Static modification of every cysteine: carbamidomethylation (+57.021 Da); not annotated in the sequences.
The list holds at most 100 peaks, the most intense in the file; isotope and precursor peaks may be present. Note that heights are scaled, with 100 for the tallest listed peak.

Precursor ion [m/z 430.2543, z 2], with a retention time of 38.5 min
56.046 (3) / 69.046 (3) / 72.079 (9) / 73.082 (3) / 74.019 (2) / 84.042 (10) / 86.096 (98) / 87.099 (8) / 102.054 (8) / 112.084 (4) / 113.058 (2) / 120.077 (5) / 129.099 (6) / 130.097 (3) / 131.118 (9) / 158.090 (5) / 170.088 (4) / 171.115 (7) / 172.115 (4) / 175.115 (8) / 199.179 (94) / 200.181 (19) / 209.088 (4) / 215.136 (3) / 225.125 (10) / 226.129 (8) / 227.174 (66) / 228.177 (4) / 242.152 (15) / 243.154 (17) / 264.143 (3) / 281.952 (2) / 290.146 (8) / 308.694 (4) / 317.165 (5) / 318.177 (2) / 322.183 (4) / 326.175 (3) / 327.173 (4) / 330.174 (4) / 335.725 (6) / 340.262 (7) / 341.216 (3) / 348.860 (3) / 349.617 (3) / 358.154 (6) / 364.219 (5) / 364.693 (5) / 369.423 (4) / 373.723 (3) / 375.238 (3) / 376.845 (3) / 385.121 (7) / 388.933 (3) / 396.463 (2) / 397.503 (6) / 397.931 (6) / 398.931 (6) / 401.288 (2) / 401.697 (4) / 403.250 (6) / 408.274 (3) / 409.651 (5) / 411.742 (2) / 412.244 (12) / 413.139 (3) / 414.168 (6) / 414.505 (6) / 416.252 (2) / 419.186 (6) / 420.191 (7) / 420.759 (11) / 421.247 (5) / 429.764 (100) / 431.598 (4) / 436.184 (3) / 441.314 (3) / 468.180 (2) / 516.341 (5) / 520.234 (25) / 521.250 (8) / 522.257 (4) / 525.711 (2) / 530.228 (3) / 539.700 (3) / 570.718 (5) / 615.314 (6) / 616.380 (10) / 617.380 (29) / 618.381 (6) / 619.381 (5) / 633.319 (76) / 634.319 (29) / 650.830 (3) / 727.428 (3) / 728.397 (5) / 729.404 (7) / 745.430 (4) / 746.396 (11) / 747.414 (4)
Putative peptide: LLLTEDR
Match confidence: 0.90
Lower-ranked matches: -
PTMs: none | Formula: C37H66N10O13 | Bond coverage: 6 of 6 | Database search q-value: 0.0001 | Taxon: Haloferax mediterranei | Observed mass: 858.494 Da | Stretches of unproven order: none
Fragment assignments: imm. L/I = 86.096, imm. L/I iso1 = 87.099, imm. E = 102.054, y1-NH3 = 158.090, y1 = 175.115, a2 = 199.179, a2 iso1 = 200.181, b2 = 227.174, b2 iso1 = 228.177, y2 = 290.146, y5^2 = 317.165, b3 = 340.262, y6-H2O^2 = 364.693, y3 = 419.186, parent-H2O^2 = 421.247, b4 = 441.314, y4 = 520.234, y5-H2O = 615.314, y5 = 633.319, y5 iso1 = 634.319, y6-H2O = 728.397, y6 = 746.396

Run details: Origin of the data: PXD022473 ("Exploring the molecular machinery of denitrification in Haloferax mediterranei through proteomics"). The sample analysed here came from Haloferax mediterranei ATCC 33500. Proteins were digested with trypsin. Fragmented by CID.